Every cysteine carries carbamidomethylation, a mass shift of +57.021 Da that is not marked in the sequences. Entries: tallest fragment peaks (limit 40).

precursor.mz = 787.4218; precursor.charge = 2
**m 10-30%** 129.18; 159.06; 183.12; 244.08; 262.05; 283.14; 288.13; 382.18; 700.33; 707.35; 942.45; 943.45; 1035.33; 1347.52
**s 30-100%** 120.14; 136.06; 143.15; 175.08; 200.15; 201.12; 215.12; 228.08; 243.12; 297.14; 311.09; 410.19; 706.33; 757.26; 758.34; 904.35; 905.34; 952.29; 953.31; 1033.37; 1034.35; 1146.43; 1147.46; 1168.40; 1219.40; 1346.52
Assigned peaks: [(175.08, "y1 +R"), (262.05, "y2 +S"), (700.33, "y7"), (757.26, "y8 +G"), (904.35, "y9 +F"), (1033.37, "y10 +E"), (1146.43, "y11 +L"), (1346.52, "y13 +SL"), (228.08, "b2 +NI"), (410.19, "b4-H2O"), (200.15, "a2"), (120.14, "imm. F"), (758.34, "y8 iso1"), (905.34, "y9 iso1"), (1034.35, "y10 iso1"), (1147.46, "y11 iso1"), (1347.52, "y13 iso1")]
Sequence: NISLLEFGGGPNISR - secure
Modifications: none
Monoisotopic mass: 1572.8260 Da
Precursor mass error: +1.9 ppm
Intensity explained: 53%
Backbone bonds with an ion: 8 of 14
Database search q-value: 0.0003
Protein match: Uncharacterized protein (A0A913WSY8)
Position in protein: 47-61
Species: Exaiptasia diaphana
Neutral mass: 1572.829 Da

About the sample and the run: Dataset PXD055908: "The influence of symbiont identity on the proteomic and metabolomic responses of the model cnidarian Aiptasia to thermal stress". Sample from Exaiptasia diaphana. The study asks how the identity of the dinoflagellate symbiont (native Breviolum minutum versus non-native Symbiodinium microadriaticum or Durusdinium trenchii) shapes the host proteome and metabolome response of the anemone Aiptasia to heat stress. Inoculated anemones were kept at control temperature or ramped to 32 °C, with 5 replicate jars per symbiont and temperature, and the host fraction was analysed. Sample details: material: host tissue fraction (symbionts removed). The proteins had been digested by trypsin. Instrument: Orbitrap Fusion Lumos, HCD. The fragment scans are low resolution (about ±0.5 m/z).